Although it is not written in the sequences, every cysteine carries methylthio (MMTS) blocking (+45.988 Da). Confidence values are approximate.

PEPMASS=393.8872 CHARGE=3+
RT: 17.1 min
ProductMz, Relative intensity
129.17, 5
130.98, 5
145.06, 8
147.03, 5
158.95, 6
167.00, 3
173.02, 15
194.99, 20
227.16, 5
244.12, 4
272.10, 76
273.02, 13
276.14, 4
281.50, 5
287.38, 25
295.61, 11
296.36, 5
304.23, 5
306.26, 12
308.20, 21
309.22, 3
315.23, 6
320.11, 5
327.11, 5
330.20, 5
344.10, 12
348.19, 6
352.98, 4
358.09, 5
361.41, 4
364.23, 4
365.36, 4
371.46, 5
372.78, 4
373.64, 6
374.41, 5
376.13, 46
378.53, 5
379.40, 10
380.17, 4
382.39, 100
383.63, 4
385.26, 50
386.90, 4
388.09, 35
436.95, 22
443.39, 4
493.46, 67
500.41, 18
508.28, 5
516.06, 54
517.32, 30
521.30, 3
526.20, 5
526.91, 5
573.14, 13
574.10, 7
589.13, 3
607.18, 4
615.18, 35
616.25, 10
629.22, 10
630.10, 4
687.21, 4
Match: GHLGKNPSLEK - 99%
Mods: none
Molecular formula: C51H86N16O16
Intensity explained: 29%
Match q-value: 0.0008
Source protein: Large ribosomal subunit protein uL10 (rplp-0, Q93572)
Location: 67-77
Taxon: Caenorhabditis elegans
Neutral mass: 1178.640 Da
Peaks accounted for:
mz,ion
147.03,y1 +K
276.14,y2 +E
573.14,y5 +PSL
287.38,y5(2+)
436.95,y8(2+) +GKN
493.46,y9(2+) +L
194.99,b2 +GH
308.20,b3 +L
607.18,b6 +GKN
517.32,b10(2+)
295.61,b6-17(2+) or b6-18(2+)
388.09,parent-18(3+)

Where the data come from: The study covers Caenorhabditis elegans and Homo sapiens. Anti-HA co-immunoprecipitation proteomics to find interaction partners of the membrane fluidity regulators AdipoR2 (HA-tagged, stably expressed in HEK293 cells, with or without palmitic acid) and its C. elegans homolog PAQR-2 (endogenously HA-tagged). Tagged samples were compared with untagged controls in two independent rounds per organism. The sample: material: whole worms; genotype: HA::PAQR-2 (endogenous tag); extract: anti-HA immunoprecipitate; method: Orbitrap Fusion, CID ion trap. Proteins were subjected to digestion with trypsin. Fragmentation was done with CID. Fragment tolerance: 0.5 m/z.